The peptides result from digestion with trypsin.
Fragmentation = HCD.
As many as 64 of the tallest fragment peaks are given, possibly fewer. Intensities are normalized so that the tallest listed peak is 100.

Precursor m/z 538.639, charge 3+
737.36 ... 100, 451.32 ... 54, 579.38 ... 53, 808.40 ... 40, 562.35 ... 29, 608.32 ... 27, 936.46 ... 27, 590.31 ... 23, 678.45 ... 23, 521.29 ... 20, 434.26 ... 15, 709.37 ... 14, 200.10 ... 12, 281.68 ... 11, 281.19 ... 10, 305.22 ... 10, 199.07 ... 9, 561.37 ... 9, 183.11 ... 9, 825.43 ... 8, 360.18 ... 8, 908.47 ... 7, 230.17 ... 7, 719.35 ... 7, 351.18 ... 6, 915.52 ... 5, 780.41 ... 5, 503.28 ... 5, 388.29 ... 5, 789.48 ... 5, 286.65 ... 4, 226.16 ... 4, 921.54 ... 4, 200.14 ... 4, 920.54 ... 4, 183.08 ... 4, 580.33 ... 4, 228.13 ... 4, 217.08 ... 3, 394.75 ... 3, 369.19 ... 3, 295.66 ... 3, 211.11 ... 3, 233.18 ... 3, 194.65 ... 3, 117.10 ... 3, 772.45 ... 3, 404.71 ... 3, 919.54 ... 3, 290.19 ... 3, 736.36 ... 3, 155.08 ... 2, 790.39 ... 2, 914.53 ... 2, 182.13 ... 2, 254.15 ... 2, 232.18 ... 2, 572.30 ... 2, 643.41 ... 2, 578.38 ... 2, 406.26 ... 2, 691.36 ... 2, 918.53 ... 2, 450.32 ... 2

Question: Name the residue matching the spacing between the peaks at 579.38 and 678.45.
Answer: The peaks are 99.07 apart, matching valine (V) with residue mass 99.07.

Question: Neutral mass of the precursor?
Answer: Taking the proton mass 1.00728 off the m/z and then multiplying by 3 gives 1612.895 Da.

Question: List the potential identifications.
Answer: [+304.2071]-ESSEAQVQK[+304.2071]
Conf.: 0.99
Alternatives: n/a

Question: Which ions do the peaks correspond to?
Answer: 451.32 [y1], 226.16 [y1^2], 579.38 [y2], 290.19 [y2^2], 678.45 [y3], 434.26 [b1], 521.29 [b2], 608.32 [b3], 737.36 [b4], 808.40 [b5], 936.46 [b6], 561.37 [y2-H2O], 562.35 [y2-NH3], 281.68 [y2-NH3^2], 789.48 [y4-NH3], 503.28 [b2-H2O], 590.31 [b3-H2O], 719.35 [b4-H2O], 790.39 [b5-H2O], 406.26 [a1], 580.33 [a3], 709.37 [a4], 780.41 [a5], 908.47 [a6], 199.07 [SE-H2O internal], 200.10 [AQ internal], 200.14 [QV-CO internal], 217.08 [SE internal], 228.13 [QV internal], 305.22 [cleaved tag]

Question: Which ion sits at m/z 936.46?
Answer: The ion b6 gives the peak at m/z 936.46; it corresponds to the first 6 residues (ESSEAQ), charge 1+.